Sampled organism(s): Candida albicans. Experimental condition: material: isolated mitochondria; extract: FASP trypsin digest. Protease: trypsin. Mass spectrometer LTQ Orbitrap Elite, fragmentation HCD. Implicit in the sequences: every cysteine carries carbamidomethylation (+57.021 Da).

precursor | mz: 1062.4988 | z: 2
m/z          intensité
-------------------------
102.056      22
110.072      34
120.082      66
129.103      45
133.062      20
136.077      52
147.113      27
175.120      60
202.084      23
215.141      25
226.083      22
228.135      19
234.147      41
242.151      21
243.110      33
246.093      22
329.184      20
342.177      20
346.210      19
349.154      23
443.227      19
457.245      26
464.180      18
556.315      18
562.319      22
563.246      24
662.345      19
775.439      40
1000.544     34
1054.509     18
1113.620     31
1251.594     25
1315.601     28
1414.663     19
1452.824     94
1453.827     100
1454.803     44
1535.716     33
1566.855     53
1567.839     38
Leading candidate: VDSNFFVDFM[Oxidation]MGGVSAAVSK
Confidence: 0.50
Could also be: VDSNFFVDFMM[Oxidation]GGVSAAVSK (0.40)
The doubt is over which residue is modified.
Protein: ADP/ATP translocase (PET9, Q5A516)
Species: Candida albicans
Peak identities (top candidate): immonium F at 120.082; y1-H2O at 129.103; y1 at 147.113; y2 at 234.147; int(AAV) at 242.151; int(SNF) at 349.154; int(DSNF) at 464.180; y6 at 562.319; b5 at 563.246; y9 at 775.439; y13 at 1315.601; y14 at 1414.663
Likely interfering peptide: LTNQVNPEILGGLVVEVGDR (2+), giving y1 at 175.120; b2 at 215.141; b3 at 329.184; y10 at 1000.544; y11 at 1113.620; y15 at 1566.855